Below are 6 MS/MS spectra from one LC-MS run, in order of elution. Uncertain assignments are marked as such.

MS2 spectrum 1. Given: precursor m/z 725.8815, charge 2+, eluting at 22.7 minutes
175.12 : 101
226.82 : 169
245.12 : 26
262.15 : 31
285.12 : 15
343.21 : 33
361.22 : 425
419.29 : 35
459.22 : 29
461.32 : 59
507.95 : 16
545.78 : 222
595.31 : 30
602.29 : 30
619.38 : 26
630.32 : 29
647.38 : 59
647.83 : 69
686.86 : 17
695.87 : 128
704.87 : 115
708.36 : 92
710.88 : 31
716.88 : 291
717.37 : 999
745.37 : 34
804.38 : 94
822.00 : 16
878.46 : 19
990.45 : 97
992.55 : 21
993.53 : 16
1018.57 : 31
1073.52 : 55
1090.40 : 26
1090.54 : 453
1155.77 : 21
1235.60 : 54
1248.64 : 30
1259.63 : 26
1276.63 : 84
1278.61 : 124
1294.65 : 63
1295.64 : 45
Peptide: (+304.21)-RGESSGPDVSR
Estimated probability: 0.99
Molecular formula: C52[13C]7H100N18[15N]2O22; Share of listed intensity explained: 71%; Neutral mass: 1449.748 Da; Order not fixed by the main ion series: G2-E3, P7-D8
Matched peaks: 717.37 [prec-NH3++], 1090.54 [b8+], 361.22 [y3+], 716.88 [prec-H2O++], 545.78 [b8++], 175.12 [y1+], 990.45 [y10+], 804.38 [y8+], 647.38 [b3+], 461.32 [b1+], 1073.52 [b8-NH3+], 343.21 [y3-H2O+], 262.15 [y2+], 595.31 [b9++], 630.32 [y6+], 459.22 [y4-NH3+], 619.38 [a3+], 1259.63 [b10-NH3+], 245.12 [y2-NH3+], 878.46 [b6+]

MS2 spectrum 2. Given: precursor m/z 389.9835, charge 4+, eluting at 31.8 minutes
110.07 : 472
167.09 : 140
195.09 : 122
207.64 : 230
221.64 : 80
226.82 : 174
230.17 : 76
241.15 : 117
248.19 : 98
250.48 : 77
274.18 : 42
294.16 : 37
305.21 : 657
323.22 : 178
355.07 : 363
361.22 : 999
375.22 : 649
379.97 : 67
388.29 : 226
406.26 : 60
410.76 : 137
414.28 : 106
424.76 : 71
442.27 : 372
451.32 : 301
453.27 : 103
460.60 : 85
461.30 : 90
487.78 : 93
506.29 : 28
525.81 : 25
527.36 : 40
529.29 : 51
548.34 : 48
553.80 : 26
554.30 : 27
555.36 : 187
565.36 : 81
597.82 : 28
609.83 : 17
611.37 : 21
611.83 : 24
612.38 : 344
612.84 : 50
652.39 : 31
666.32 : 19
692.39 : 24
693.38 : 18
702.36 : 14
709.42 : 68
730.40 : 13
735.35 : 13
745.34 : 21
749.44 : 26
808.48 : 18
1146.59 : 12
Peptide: (+304.21)-HIGHVGSNK(+304.21)
Estimated probability: 0.99
Molecular formula: C56[13C]14H115N17[15N]4O18; Share of listed intensity explained: 56%; Neutral mass: 1555.905 Da; Order not fixed by the main ion series: none
Matched peaks: 305.21 [cleaved tag], 375.22 [b4++], 110.07 [imm H], 442.27 [b1+], 612.38 [b3+], 451.32 [y1+], 555.36 [b2+], 167.09 [internal GH-CO], 195.09 [internal GH], 414.28 [a1+], 453.27 [b6++], 487.78 [b7-H2O++], 565.36 [y2+], 221.64 [b1++], 250.48 [b4+++], 424.76 [b5++], 709.42 [y4+], 548.34 [y2-NH3+], 527.36 [a2+], 294.16 [internal GHV], 652.39 [y3+], 749.44 [b4+], 553.80 [b8++], 692.39 [y4-NH3+], 808.48 [y5+]

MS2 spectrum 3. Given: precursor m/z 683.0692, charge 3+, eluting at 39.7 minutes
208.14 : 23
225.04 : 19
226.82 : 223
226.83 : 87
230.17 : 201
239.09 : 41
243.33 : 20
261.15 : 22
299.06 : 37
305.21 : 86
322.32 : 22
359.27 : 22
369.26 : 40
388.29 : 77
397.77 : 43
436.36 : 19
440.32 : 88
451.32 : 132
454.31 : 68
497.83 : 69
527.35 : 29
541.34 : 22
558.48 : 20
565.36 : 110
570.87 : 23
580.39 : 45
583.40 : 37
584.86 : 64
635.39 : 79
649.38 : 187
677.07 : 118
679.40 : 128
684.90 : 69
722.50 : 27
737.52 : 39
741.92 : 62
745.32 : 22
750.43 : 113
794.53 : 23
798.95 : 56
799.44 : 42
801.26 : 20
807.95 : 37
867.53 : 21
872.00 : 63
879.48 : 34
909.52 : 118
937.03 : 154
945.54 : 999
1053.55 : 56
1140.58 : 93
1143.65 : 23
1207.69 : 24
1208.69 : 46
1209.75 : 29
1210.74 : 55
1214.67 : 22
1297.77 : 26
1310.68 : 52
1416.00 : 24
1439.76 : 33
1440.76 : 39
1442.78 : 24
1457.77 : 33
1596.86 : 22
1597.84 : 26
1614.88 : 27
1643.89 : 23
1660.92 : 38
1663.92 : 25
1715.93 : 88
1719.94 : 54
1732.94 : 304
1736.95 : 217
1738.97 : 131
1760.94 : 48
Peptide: (+304.21)-K(+304.21)GDIGAFDSPK(+304.21)
Estimated probability: 0.60
Close rivals: (+304.21)-K(+304.21)GIDGAFDSPK(+304.21) [0.05]
The order of two neighbouring residues is in doubt.
Neutral mass: 2046.186 Da
Matched peaks, taking the likeliest candidate: 649.38 [b7++], 451.32 [y1+], 677.07 [prec-H2O+++], 750.43 [y4+], 305.21 [cleaved tag], 635.39 [y3+], 798.95 [b10++], 1310.68 [y10+], 397.77 [b2++], 369.26 [b1++], 737.52 [b1+], 879.48 [y5-H2O+], 1297.77 [b7+], 794.53 [b2+], 1596.86 [b10+]

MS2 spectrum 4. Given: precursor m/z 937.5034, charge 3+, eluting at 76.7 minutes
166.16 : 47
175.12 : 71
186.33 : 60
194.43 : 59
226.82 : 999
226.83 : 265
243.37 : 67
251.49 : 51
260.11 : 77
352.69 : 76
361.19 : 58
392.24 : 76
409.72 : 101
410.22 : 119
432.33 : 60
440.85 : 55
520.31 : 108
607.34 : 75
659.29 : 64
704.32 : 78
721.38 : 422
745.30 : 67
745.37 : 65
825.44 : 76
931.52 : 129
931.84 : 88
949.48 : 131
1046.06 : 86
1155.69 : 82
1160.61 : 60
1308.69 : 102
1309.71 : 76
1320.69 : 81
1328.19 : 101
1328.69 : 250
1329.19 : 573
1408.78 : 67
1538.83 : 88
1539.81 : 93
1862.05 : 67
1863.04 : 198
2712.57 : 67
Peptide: (+304.21)-SQSNPMPIIMVTAK(+304.21)GEEVDR
Estimated probability: 0.90
Molecular formula: C108[13C]14H206N28[15N]4O38S2; Share of listed intensity explained: 27%; Neutral mass: 2809.488 Da; Order not fixed by the main ion series: P5-M6, P7-I9, M10-V11, T12-K14, G15-D19
Matched peaks: 721.38 [b4+], 949.48 [b6+], 931.52 [y14++], 520.31 [b2+], 1308.69 [y9+], 1538.83 [y11+], 931.84 [prec-NH3+++], 704.32 [y6+], 1309.71 [b19-H2O++], 392.24 [b1+], 607.34 [b3+], 175.12 [y1+], 1862.05 [y14+]

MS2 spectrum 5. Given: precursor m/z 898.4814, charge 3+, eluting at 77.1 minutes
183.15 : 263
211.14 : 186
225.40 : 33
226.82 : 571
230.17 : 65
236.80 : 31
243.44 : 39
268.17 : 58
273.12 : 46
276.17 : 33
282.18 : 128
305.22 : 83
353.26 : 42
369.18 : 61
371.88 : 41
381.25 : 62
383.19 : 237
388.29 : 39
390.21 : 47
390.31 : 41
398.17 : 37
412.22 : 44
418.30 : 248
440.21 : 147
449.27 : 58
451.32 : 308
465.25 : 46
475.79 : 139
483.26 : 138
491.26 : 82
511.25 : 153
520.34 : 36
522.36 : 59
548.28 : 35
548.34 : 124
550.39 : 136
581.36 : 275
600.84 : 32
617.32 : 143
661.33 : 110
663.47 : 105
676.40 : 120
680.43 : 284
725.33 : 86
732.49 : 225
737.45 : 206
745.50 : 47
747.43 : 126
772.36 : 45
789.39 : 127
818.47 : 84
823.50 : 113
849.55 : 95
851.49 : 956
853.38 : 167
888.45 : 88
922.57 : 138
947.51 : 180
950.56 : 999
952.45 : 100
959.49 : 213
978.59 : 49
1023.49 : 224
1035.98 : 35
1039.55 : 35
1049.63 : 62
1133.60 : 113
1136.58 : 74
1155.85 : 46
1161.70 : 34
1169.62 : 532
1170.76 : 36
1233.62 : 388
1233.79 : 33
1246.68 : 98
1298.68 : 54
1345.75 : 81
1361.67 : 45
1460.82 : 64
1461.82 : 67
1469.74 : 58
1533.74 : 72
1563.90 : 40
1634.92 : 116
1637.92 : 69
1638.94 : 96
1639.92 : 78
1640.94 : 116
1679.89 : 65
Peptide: (+304.21)-IYVGNVPIGDGAPIAVQSM(+15.99)TNTR
Estimated probability: 0.99
Molecular formula: C111[13C]7H194N30[15N]2O37S; Share of listed intensity explained: 58%; Neutral mass: 2692.422 Da; Order not fixed by the main ion series: P7-I8, G9-D10, G11-A12, S18-M19, T22-R23
Matched peaks: 950.56 [b6+], 851.49 [b5+], 1169.62 [y11-CH4SO+], 1233.62 [y11+], 680.43 [b3+], 581.36 [b2+], 418.30 [b1+], 383.19 [internal PIGD], 1023.49 [y9+], 959.49 [y9-CH4SO+], 737.45 [b4+], 853.38 [y7+], 511.25 [internal PIGDGA], 440.21 [internal PIGDG], 617.32 [y11++], 922.57 [a6+], 282.18 [internal API], 789.39 [y7-CH4SO+], 823.50 [a5+], 661.33 [y6-CH4SO+], 952.45 [y8+], 888.45 [y8-CH4SO+], 725.33 [y6+], 305.22 [cleaved tag], 491.26 [y4+], 1136.58 [y10+], 1533.74 [y15+], 1461.82 [b12+ iso1], 1460.82 [b12+], 381.25 [internal PIAV], 1469.74 [y15-CH4SO+], 268.17 [internal PIG], 390.21 [y3+], 1361.67 [y13+], 390.31 [a1+], 276.17 [y2+]
Looks chimeric with: (+304.21)-GSVQAAEWLVK(+304.21), 2+, precursor 898.53. Ions: 449.27 [b2+], 451.32 [y1+], 548.34 [b3+], 550.39 [y2+], 663.47 [y3+], 676.40 [b4+], 747.43 [b5+], 818.47 [b6+], 849.55 [y4+], 947.51 [b7+], 978.59 [y5+], 1049.63 [y6+], 1133.60 [b8+], 1246.68 [b9+], 1345.75 [b10+]

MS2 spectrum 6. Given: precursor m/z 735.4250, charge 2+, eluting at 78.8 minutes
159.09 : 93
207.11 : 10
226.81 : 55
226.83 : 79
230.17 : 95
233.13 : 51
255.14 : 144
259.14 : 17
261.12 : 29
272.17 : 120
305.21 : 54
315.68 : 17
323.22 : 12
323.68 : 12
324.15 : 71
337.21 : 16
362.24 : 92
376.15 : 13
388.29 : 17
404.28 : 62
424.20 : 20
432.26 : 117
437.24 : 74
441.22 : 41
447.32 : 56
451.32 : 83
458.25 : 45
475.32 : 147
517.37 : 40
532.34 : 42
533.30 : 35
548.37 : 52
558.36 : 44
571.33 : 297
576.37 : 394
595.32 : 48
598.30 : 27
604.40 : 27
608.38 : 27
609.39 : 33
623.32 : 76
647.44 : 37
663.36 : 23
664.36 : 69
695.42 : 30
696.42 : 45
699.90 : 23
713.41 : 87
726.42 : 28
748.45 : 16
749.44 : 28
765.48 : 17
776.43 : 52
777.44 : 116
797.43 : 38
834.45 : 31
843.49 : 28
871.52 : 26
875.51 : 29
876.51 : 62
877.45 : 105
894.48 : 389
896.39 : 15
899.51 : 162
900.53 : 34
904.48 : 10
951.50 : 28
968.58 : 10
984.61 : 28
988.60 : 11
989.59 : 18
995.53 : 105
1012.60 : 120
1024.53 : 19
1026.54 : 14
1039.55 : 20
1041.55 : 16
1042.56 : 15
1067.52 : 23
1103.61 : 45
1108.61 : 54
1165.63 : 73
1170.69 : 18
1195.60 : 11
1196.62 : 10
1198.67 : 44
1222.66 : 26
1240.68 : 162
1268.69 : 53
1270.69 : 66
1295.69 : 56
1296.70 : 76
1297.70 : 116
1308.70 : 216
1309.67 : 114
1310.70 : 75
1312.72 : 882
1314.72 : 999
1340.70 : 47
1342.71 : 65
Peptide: (+304.21)-GLTPPELWPR
Estimated probability: 0.99
Molecular formula: C63[13C]7H109N15[15N]2O17; Share of listed intensity explained: 37%; Neutral mass: 1468.835 Da; Order not fixed by the main ion series: P5-E6, P9-R10
Matched peaks: 576.37 [b3+], 894.48 [y7+], 571.33 [y4+], 899.51 [b6+], 475.32 [b2+], 255.14 [y2-NH3+], 1012.60 [b7+], 272.17 [y2+], 995.53 [y8+], 877.45 [y7-NH3+], 159.09 [imm W], 362.24 [b1+], 623.32 [internal PPELW], 437.24 [internal PPEL], 324.15 [internal PPE], 447.32 [a2+], 1108.61 [y9+], 305.21 [cleaved tag], 548.37 [a3+], 458.25 [y3+], 1198.67 [b8+], 558.36 [b3-H2O+], 441.22 [y3-NH3+], 797.43 [y6+], 984.61 [a7+], 726.42 [prec-H2O++], 871.52 [a6+]
Looks chimeric with: (+304.21)-SNTGLVIDPYFSGTK(+304.21), 3+, precursor 736.41. Ions: 451.32 [y1+], 609.39 [y3+], 664.36 [b4+], 696.42 [y4+], 777.44 [b5+], 843.49 [y5+], 876.51 [b6+], 989.59 [b7+], 1103.61 [y7+]

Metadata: Peptides were produced with trypsin as the protease. The mass spectrometer was Orbitrap Fusion Lumos.